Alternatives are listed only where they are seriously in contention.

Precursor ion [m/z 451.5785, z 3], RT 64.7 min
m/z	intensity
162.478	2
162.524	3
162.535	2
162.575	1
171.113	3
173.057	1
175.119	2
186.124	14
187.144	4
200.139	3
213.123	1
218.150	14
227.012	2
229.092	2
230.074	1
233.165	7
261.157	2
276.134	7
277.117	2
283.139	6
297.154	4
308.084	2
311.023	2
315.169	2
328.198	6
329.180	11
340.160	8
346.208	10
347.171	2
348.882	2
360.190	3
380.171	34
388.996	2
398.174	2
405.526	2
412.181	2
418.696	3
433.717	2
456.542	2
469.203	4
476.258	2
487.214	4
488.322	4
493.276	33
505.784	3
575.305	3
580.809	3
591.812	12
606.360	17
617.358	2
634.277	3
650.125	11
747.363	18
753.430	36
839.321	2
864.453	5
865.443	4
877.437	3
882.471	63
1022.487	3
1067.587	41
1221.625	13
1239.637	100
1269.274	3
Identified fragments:
218.150 y2 +AK
346.208 y3 +Q
493.276 y4 +F
606.360 y5 +L
753.430 y6 +F
882.471 y7 +E
505.784 y8^2+ +K
1067.587 y9 +G
591.812 y10^2+ +D
1239.637 y11 +G
171.113 b2 +LG
747.363 b7
200.139 y2-H2O
328.198 y3-H2O
329.180 y3-NH3
864.453 y7-H2O
865.443 y7-NH3
1221.625 y11-H2O
173.057 int GD
186.124 int GK
276.134 int FQ
277.117 int EF
347.171 int FQA
Peptide: LGDGKEFLFQAK
Estimated confidence: 0.99
Alternatives: none
Mods: none
Calculated monoisotopic mass: 1351.7136 Da
Share of listed intensity explained: 73%
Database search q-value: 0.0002
Observed mass: 1351.714 Da
Residues the ladder does not order: A11-K12

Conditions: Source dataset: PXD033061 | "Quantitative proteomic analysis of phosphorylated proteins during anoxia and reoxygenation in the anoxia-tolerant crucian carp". Source species: Carassius carassius. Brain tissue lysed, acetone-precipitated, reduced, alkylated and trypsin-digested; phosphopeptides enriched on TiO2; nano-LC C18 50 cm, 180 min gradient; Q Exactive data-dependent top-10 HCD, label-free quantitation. Recorded for this sample: material: brain; extract: phosphopeptides (TiO2 enrichment). Enzyme used for proteolysis: trypsin. MS instrument: Q Exactive.